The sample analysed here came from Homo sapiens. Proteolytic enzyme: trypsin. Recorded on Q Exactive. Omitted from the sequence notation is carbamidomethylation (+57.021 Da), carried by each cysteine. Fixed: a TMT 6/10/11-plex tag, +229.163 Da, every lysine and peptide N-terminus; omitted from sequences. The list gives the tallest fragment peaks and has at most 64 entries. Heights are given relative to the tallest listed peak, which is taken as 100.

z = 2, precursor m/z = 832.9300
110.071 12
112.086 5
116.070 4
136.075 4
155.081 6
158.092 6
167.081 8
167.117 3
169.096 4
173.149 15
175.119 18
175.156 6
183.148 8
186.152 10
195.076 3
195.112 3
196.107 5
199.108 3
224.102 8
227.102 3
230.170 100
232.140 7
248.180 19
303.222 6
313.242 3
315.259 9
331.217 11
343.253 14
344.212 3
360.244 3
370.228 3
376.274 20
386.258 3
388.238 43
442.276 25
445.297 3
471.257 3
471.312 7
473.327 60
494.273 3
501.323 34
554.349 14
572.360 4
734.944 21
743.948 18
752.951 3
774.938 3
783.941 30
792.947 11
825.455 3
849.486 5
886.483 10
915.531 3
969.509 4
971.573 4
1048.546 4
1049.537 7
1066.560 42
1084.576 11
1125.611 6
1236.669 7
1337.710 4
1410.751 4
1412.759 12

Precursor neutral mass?
Neutral mass = 2 × (m/z − 1.00728) = 1663.845 Da.

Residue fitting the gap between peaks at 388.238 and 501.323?
Observed 113.085, residue mass 113.084, matched to leucine or isoleucine (L/I).

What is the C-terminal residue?
R, that is, arginine.

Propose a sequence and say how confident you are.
{"TGIPGSSGLGS[Phospho]PLGR": "98%"}

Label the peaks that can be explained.
112.09 [Imm-R-NH3] | 155.08 [internal-PG] | 158.09 [y(1)-NH3] | 175.12 [y(1)] | 230.17 [cleaved tag] | 232.14 [y(2)] | 303.22 [a(1)] | 331.22 [b(1)] | 360.24 [a(2)] | 370.23 [b(2)-H2O] | 388.24 [b(2)] | 442.28 [y(4)] | 473.33 [a(3)] | 501.32 [b(3)] | 783.94 [parent-H3PO4²⁺] | 825.46 [y(9)-H3PO4] | 886.48 [b(8)] | 969.51 [y(11)-H3PO4] | 1066.56 [y(12)-H3PO4] | 1125.61 [b(11)-H3PO4] | 1236.67 [y(14)-H3PO4]